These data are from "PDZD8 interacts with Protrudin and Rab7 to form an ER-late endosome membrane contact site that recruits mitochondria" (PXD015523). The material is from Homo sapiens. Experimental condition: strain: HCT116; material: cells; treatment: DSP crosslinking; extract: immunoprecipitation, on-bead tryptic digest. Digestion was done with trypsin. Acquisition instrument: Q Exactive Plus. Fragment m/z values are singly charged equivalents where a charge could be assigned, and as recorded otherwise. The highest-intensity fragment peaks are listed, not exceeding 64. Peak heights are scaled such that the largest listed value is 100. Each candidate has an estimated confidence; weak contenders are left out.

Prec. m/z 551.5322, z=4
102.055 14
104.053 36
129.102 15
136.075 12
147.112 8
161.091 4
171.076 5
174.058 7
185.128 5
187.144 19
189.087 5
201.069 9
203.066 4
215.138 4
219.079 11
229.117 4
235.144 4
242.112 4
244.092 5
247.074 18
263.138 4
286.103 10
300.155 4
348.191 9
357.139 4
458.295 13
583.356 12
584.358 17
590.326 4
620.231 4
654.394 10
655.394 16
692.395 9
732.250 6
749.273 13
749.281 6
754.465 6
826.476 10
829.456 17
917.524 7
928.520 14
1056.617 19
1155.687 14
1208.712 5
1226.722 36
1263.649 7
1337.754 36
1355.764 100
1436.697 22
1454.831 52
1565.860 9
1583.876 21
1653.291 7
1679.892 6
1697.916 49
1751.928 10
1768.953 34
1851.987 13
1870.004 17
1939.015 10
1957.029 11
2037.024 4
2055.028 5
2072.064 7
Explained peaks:
- 147.112: y(1) +K
- 458.295: y(4) +PTL
- 692.395: y(6) +SF
- 829.456: y(7) +H
- 928.520: y(8) +V
- 1056.617: y(9) +K
- 1155.687: y(10) +V
- 1226.722: y(11) +A
- 1355.764: y(12) +E
- 1454.831: y(13) +V
- 1583.876: y(14) +E
- 1697.916: y(15) +N
- 1768.953: y(16) +A
- 590.326: y(16)^3+
- 1870.004: y(17) +T
- 1957.029: y(18) +S
- 2072.064: y(19) +D
- 247.074: b(2) +MD
- 620.231: b(6)
- 749.281: b(7) +E
- 129.102: y(1)-H2O
- 1208.712: y(11)-H2O
- 1337.754: y(12)-H2O
- 1565.860: y(14)-H2O
- 1679.892: y(15)-H2O
- 1751.928: y(16)-NH3
- 1851.987: y(17)-H2O
- 1939.015: y(18)-H2O
- 2055.028: y(19)-NH3
- 732.250: b(7)-NH3
- 219.079: a(2)
- 161.091: int(ST-CO)
- 171.076: int(ST-H2O)
- 187.144: int(TL-CO)
- 189.087: int(ST)
- 203.066: int(DS)
- 215.138: int(TL)
- 229.117: int(EV)
- 244.092: int(NE)
- 300.155: int(VEA)
- 102.055: immonium E
- 104.053: immonium M
Call: MDSTANEVEAVKVHSFPTLK
Confidence in the match: 0.99
Molecular formula: C96H155N25O32S; Theoretical neutral mass: 2202.0991 Da; Error: +0.3 ppm; Share of listed intensity explained: 78%; Backbone bonds with an ion: 16 of 19; Protein match: Protein disulfide-isomerase (P4HB, P07237); Taxon: Homo sapiens; Neutral mass: 2202.100 Da; Order taken from the database: S15-F16, P17-L19